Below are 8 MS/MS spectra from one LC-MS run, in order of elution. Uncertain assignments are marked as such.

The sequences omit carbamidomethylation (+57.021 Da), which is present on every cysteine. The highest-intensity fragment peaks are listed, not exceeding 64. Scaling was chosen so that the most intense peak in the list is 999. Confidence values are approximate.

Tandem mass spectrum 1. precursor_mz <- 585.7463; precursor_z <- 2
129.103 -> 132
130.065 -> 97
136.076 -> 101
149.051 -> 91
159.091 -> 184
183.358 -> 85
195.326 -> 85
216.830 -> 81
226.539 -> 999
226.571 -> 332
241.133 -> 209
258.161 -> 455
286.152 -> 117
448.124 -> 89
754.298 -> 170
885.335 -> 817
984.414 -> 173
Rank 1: WVMCCTSAR [probable, 90%]
Measured neutral mass: 1169.478 Da | Stretches of unproven order: C4-R9
Peak identities:
129.103 -> 132 (?)
130.065 -> 97 (?)
136.076 -> 101 (?)
149.051 -> 91 (?)
159.091 -> 184 (immonium W)
183.358 -> 85 (?)
195.326 -> 85 (?)
216.830 -> 81 (?)
226.539 -> 999 (?)
226.571 -> 332 (?)
241.133 -> 209 (?)
258.161 -> 455 (a2)
286.152 -> 117 (b2)
448.124 -> 89 (?)
754.298 -> 170 (y6)
885.335 -> 817 (y7)
984.414 -> 173 (y8)

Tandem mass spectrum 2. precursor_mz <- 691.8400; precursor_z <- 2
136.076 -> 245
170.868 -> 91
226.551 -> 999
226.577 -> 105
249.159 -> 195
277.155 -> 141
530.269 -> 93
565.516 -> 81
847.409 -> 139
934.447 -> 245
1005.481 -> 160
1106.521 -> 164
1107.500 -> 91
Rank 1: YLTASSMVSGNPR [probable, 90%]
Measured neutral mass: 1381.665 Da | Stretches of unproven order: Y1-L2, S6-V8, S9-R13
Peak identities:
136.076 -> 245 (immonium Y)
170.868 -> 91 (?)
226.551 -> 999 (?)
226.577 -> 105 (?)
249.159 -> 195 (a2)
277.155 -> 141 (b2)
530.269 -> 93 (y5)
565.516 -> 81 (?)
847.409 -> 139 (y8)
934.447 -> 245 (y9)
1005.481 -> 160 (y10)
1106.521 -> 164 (y11)
1107.500 -> 91 (?)

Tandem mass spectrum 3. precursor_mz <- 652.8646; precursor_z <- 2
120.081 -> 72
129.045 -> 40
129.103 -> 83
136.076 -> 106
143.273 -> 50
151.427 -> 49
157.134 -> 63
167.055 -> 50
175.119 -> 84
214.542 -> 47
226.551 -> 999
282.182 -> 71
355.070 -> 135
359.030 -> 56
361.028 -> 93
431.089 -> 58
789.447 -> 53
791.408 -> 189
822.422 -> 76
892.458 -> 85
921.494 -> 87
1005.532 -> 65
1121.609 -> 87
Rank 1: VSILTPAFEATR [probable, 90%]
Measured neutral mass: 1303.715 Da | Stretches of unproven order: V1-I3, P6-T11
Peak identities:
120.081 -> 72 (immonium F)
129.045 -> 40 (?)
129.103 -> 83 (?)
136.076 -> 106 (?)
143.273 -> 50 (?)
151.427 -> 49 (?)
157.134 -> 63 (?)
167.055 -> 50 (?)
175.119 -> 84 (y1)
214.542 -> 47 (?)
226.551 -> 999 (?)
282.182 -> 71 (b3-H2O)
355.070 -> 135 (?)
359.030 -> 56 (?)
361.028 -> 93 (?)
431.089 -> 58 (?)
789.447 -> 53 (?)
791.408 -> 189 (y7)
822.422 -> 76 (?)
892.458 -> 85 (y8)
921.494 -> 87 (?)
1005.532 -> 65 (y9)
1121.609 -> 87 (?)

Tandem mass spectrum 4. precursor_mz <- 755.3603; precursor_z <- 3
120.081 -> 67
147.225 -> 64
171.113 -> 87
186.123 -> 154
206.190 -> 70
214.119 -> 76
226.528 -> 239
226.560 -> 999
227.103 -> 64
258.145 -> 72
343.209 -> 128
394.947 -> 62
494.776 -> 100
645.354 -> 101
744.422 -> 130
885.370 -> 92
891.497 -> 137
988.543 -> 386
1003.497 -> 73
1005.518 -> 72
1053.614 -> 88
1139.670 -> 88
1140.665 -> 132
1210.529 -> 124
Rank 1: HFVM(+15.99)QQSGESEPFVDEILR [uncertain, 60%]
Measured neutral mass: 2263.059 Da
Peak identities:
120.081 -> 67 (immonium F)
147.225 -> 64 (?)
171.113 -> 87 (?)
186.123 -> 154 (?)
206.190 -> 70 (?)
214.119 -> 76 (?)
226.528 -> 239 (?)
226.560 -> 999 (?)
227.103 -> 64 (?)
258.145 -> 72 (?)
343.209 -> 128 (?)
394.947 -> 62 (?)
494.776 -> 100 (y8++)
645.354 -> 101 (y5)
744.422 -> 130 (y6)
885.370 -> 92 (?)
891.497 -> 137 (y7)
988.543 -> 386 (y8)
1003.497 -> 73 (?)
1005.518 -> 72 (?)
1053.614 -> 88 (?)
1139.670 -> 88 (?)
1140.665 -> 132 (?)
1210.529 -> 124 (?)

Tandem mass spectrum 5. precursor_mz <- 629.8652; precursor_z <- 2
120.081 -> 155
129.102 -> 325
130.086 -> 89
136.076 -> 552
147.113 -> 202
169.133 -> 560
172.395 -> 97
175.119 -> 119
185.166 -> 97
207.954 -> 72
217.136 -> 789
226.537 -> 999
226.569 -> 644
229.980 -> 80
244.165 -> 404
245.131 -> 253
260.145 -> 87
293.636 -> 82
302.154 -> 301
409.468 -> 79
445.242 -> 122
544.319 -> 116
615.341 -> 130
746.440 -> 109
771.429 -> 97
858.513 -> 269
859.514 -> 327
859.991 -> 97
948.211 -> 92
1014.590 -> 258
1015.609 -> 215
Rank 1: IMGVGPLYAIPK [probable, 90%]
Measured neutral mass: 1257.716 Da | Stretches of unproven order: I1-M2, G5-I10
Peak identities:
120.081 -> 155 (?)
129.102 -> 325 (y1-H2O)
130.086 -> 89 (y1-NH3)
136.076 -> 552 (immonium Y)
147.113 -> 202 (y1)
169.133 -> 560 (?)
172.395 -> 97 (?)
175.119 -> 119 (?)
185.166 -> 97 (?)
207.954 -> 72 (?)
217.136 -> 789 (a2)
226.537 -> 999 (?)
226.569 -> 644 (?)
229.980 -> 80 (?)
244.165 -> 404 (y2)
245.131 -> 253 (b2)
260.145 -> 87 (?)
293.636 -> 82 (?)
302.154 -> 301 (b3)
409.468 -> 79 (?)
445.242 -> 122 (int. PLYA)
544.319 -> 116 (?)
615.341 -> 130 (?)
746.440 -> 109 (?)
771.429 -> 97 (?)
858.513 -> 269 (y8)
859.514 -> 327 (?)
859.991 -> 97 (?)
948.211 -> 92 (?)
1014.590 -> 258 (y10)
1015.609 -> 215 (?)

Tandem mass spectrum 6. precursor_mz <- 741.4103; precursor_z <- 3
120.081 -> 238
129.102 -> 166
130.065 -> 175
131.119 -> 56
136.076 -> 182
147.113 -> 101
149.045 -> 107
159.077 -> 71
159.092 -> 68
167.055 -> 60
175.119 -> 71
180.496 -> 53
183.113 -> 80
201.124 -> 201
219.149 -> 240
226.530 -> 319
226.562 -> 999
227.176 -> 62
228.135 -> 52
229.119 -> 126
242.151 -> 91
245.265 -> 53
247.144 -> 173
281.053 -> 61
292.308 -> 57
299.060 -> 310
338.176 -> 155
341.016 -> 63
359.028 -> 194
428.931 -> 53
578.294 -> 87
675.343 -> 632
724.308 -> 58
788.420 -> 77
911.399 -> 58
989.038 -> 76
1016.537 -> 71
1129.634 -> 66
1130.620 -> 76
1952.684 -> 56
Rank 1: VFLNLQSYKLDLLPSSTQR [probable, 90%]
Measured neutral mass: 2221.209 Da | Stretches of unproven order: V1-F2, L3-K9, D11-L12, S15-Q18
Peak identities:
120.081 -> 238 (immonium F)
129.102 -> 166 (?)
130.065 -> 175 (?)
131.119 -> 56 (?)
136.076 -> 182 (immonium Y)
147.113 -> 101 (?)
149.045 -> 107 (?)
159.077 -> 71 (?)
159.092 -> 68 (?)
167.055 -> 60 (?)
175.119 -> 71 (y1)
180.496 -> 53 (?)
183.113 -> 80 (?)
201.124 -> 201 (?)
219.149 -> 240 (a2)
226.530 -> 319 (?)
226.562 -> 999 (?)
227.176 -> 62 (?)
228.135 -> 52 (?)
229.119 -> 126 (?)
242.151 -> 91 (?)
245.265 -> 53 (?)
247.144 -> 173 (b2)
281.053 -> 61 (?)
292.308 -> 57 (?)
299.060 -> 310 (?)
338.176 -> 155 (y6++)
341.016 -> 63 (?)
359.028 -> 194 (?)
428.931 -> 53 (?)
578.294 -> 87 (y5)
675.343 -> 632 (y6)
724.308 -> 58 (?)
788.420 -> 77 (y7)
911.399 -> 58 (?)
989.038 -> 76 (?)
1016.537 -> 71 (y9)
1129.634 -> 66 (y10)
1130.620 -> 76 (?)
1952.684 -> 56 (?)

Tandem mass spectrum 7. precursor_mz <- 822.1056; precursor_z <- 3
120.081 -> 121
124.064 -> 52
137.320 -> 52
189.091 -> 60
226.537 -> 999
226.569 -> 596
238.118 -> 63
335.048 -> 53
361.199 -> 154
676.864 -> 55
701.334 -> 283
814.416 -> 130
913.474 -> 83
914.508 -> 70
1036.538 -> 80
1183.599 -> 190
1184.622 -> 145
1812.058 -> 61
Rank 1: STISAGTHPALFPASIVLPGADWR [probable, 90%]
Measured neutral mass: 2463.295 Da | Stretches of unproven order: S1-L11, A14-I16, P19-D22, W23-R24
Peak identities:
120.081 -> 121 (immonium F)
124.064 -> 52 (?)
137.320 -> 52 (?)
189.091 -> 60 (?)
226.537 -> 999 (?)
226.569 -> 596 (?)
238.118 -> 63 (?)
335.048 -> 53 (?)
361.199 -> 154 (y2)
676.864 -> 55 (?)
701.334 -> 283 (y6)
814.416 -> 130 (y7)
913.474 -> 83 (y8)
914.508 -> 70 (?)
1036.538 -> 80 (b11)
1183.599 -> 190 (b12)
1184.622 -> 145 (y11)
1812.058 -> 61 (?)

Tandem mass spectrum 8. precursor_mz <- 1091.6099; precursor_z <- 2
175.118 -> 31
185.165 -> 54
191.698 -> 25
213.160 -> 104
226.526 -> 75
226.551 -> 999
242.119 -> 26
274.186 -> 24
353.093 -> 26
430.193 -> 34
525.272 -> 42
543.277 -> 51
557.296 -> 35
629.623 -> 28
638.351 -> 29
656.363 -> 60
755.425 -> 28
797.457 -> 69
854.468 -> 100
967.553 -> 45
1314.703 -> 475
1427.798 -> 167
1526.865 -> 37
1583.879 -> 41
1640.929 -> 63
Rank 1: IVIDTGGVLPSYLGPPESIRV [secure, 99%]
Measured neutral mass: 2181.205 Da | Stretches of unproven order: I1-V2, I3-T5, P10-Y12, P15-I19, R20-V21
Peak identities:
175.118 -> 31 (?)
185.165 -> 54 (a2)
191.698 -> 25 (?)
213.160 -> 104 (b2)
226.526 -> 75 (?)
226.551 -> 999 (?)
242.119 -> 26 (?)
274.186 -> 24 (y2)
353.093 -> 26 (?)
430.193 -> 34 (?)
525.272 -> 42 (?)
543.277 -> 51 (?)
557.296 -> 35 (y10-NH3++)
629.623 -> 28 (?)
638.351 -> 29 (b7-H2O)
656.363 -> 60 (b7)
755.425 -> 28 (b8)
797.457 -> 69 (y7)
854.468 -> 100 (y8)
967.553 -> 45 (y9)
1314.703 -> 475 (y12)
1427.798 -> 167 (y13)
1526.865 -> 37 (y14)
1583.879 -> 41 (y15)
1640.929 -> 63 (y16)

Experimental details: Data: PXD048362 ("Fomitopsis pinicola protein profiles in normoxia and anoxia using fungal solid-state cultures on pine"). organism=Fomitopsis pinicola. Protease used: trypsin. The experiment used Orbitrap Exploris 480 as its mass spectrometer.